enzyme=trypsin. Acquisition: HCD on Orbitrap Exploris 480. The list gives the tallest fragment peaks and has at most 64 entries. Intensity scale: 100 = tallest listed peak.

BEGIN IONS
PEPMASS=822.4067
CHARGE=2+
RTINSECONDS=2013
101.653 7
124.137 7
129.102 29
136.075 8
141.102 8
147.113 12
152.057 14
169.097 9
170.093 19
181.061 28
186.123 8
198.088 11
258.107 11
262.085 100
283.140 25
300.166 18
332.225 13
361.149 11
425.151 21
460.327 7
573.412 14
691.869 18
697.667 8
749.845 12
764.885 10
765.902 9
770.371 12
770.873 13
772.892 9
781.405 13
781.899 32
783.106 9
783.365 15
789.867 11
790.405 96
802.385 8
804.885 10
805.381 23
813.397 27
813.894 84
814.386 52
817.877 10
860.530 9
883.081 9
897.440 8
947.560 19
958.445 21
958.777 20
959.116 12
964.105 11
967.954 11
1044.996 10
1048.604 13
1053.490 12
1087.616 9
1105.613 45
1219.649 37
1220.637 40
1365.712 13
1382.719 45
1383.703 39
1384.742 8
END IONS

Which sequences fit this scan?
NM[Oxidation]YNGTSGTELKGKK
Confidence: 99%
Alternatives: none

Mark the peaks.
147.113 (y1 +K), 332.225 (y3 +GK), 460.327 (y4 +K), 573.412 (y5 +L), 860.530 (y8 +GTE), 947.560 (y9 +S), 1048.604 (y10 +T), 1105.613 (y11 +G), 1219.649 (y12 +N), 1382.719 (y13 +Y), 691.869 (y13++), 262.085 (b2 +NM[Oxidation]), 425.151 (b3 +Y), 129.102 (y1-H2O), 1087.616 (y11-H2O), 1365.712 (y13-NH3), 198.088 (b2-CH4SO), 361.149 (b3-CH4SO), 790.405 (precursor-CH4SO++), 813.397 (precursor-H2O++), 813.894 (precursor-NH3++), 136.075 (Imm-Y)